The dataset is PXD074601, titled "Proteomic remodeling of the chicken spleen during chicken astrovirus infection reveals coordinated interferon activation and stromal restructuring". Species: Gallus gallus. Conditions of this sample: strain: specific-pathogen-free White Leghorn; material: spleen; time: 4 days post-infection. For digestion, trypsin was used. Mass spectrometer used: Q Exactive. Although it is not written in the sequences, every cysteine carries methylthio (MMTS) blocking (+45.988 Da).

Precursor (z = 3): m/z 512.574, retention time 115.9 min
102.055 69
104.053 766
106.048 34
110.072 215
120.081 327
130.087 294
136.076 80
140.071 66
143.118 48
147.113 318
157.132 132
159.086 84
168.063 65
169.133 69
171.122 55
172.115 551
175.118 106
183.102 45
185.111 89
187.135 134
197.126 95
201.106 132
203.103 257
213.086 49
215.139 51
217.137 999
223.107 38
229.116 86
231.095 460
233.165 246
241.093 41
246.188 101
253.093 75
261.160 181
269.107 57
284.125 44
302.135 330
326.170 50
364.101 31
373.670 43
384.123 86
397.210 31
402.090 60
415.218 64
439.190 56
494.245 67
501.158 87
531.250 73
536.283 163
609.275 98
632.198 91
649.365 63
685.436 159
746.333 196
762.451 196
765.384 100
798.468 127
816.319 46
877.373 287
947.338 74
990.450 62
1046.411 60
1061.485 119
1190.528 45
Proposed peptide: MLTEAIMHDCVVK
Certainty: 99%
Monoisotopic mass: 1534.7016 Da
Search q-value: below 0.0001
Measured neutral mass: 1534.700 Da
Stretches of unproven order: M1-T3, C10-V12
Peak annotations:
- y1, 147.113
- y4, 494.245
- y5, 609.275
- y6, 746.333
- y6(2+), 373.670
- y7, 877.373
- y7(2+), 439.190
- y8, 990.450
- y9, 1061.485
- y9(2+), 531.250
- y10, 1190.528
- y1-NH3, 130.087
- a2, 217.137
- internal TEA-H2O, 284.125
- internal TEA, 302.135
- internal DCV, 364.101
- internal HDC, 402.090
- internal LTEA, 415.218
- internal HDCV, 501.158
- immonium E, 102.055
- immonium M, 104.053
- immonium H, 110.072